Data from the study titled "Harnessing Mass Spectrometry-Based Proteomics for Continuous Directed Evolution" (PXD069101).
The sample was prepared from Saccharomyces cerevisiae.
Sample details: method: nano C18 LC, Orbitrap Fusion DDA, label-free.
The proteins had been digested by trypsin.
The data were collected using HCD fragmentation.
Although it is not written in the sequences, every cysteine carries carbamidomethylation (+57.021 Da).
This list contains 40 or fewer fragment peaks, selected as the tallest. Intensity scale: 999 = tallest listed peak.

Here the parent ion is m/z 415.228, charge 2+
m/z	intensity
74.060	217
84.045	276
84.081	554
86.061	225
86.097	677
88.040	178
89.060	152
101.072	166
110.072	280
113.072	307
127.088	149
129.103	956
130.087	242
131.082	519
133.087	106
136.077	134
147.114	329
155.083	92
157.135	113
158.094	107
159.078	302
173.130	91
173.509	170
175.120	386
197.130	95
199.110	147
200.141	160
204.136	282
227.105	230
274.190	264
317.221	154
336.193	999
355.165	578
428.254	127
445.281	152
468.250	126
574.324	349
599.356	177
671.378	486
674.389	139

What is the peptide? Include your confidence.
GTPEQIGK [0.99]

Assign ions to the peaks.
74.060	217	imm T
84.045	276	imm E-H2O
84.081	554	imm K-NH3
86.061	225	?
86.097	677	imm L/I
88.040	178	?
89.060	152	?
101.072	166	imm Q
110.072	280	?
113.072	307	?
127.088	149	?
129.103	956	y1-H2O
130.087	242	y1-NH3
131.082	519	a2
133.087	106	?
136.077	134	?
147.114	329	y1
155.083	92	?
157.135	113	?
158.094	107	?
159.078	302	b2
173.130	91	?
173.509	170	?
175.120	386	?
197.130	95	?
199.110	147	internal TP
200.141	160	?
204.136	282	y2
227.105	230	internal PE
274.190	264	?
317.221	154	y3
336.193	999	y6++
355.165	578	internal PEQ
428.254	127	y4-NH3
445.281	152	y4
468.250	126	internal PEQI
574.324	349	y5
599.356	177	?
671.378	486	y6
674.389	139	?

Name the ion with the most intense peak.
That peak, m/z 336.193, is y6++: the last 6 residues (PEQIGK), charge 2+.

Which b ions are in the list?
b2.

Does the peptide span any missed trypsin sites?
Missed sites: 0.